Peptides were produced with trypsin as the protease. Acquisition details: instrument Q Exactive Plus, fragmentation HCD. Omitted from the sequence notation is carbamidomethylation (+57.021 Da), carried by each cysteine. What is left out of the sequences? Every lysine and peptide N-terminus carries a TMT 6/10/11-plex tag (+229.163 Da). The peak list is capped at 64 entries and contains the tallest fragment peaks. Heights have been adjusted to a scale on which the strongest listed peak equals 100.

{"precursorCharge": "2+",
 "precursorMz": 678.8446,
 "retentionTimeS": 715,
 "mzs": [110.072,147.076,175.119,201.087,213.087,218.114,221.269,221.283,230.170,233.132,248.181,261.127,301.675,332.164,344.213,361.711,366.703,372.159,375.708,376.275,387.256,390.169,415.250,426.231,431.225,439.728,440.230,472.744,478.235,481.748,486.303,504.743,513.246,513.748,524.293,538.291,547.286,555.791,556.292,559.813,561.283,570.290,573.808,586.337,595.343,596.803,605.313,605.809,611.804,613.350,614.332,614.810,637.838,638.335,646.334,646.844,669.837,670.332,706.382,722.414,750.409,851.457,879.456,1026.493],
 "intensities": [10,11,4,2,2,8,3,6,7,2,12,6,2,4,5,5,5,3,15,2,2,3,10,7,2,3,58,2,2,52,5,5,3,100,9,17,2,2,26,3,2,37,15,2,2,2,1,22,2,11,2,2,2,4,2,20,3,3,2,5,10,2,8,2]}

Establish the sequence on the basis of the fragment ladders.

Precursor record: m/z 678.8446 | charge 2+ | neutral mass 1355.675 Da.

y ladder, read from the C-terminal end, beginning with water plus a proton (19.018):
y1 147.076: +128.058 = Q
y2 218.114: +71.038 = A
y4 478.235: +260.121 = a gap that may be L/I + M(+15.99), or P + Y (this step gives no order)
Delta mass, final y ion to intact peptide (MH+): 878.45 = residues left unassigned

The b ions, taken from the N-terminus, build up from a proton (1.007):
b1 344.213: +343.206 = N with the terminal +229.16
b2 415.250: +71.037 = A
b4 613.350: +198.100 = a gap that may be P + T (this step gives no order)
b5 750.409: +137.059 = H
b6 879.456: +129.047 = E
b7 1026.493: +147.037 = M(+15.99)
Remaining mass between the last b ion and MH+ - H2O: 312.18 = residues left unassigned

Joining the ladders at b 1026.493 and y 218.114: 113.08 = L/I

Result: NA{198.100}HEM[Oxidation]LAQ, incomplete where a mass is shown. L stands for leucine or isoleucine, which have the same mass.

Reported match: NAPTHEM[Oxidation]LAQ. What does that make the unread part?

198.100: PT, 198.100 by calculation
The peptide's calculated mass is 1355.671 Da.

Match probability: 99%
Peak identities: immonium H 110.072; y1 147.076; y2-NH3 201.087; y2 218.114; cleaved tag 230.170; internal M[Oxidation]L-CO 233.132; internal M[Oxidation]L 261.127; internal M[Oxidation]LA 332.164; b1 344.213; b5-H2O²⁺ 366.703; internal EM[Oxidation]L-H2O 372.159; b5²⁺ 375.708; a2 387.256; internal EM[Oxidation]L 390.169; b2 415.250; b6-H2O²⁺ 431.225; b6²⁺ 440.230; y4 478.235; b7-H2O²⁺ 504.743; b7²⁺ 513.748; b8-H2O²⁺ 561.283; b8²⁺ 570.290; b4-H2O 595.343; b9-H2O²⁺ 596.803; b9²⁺ 605.809; b4 613.350; prec-CH4SO²⁺ 646.844; prec-H2O²⁺ 669.837; prec-NH3²⁺ 670.332; a5 722.414; b5 750.409; a6 851.457; b6 879.456; b7 1026.493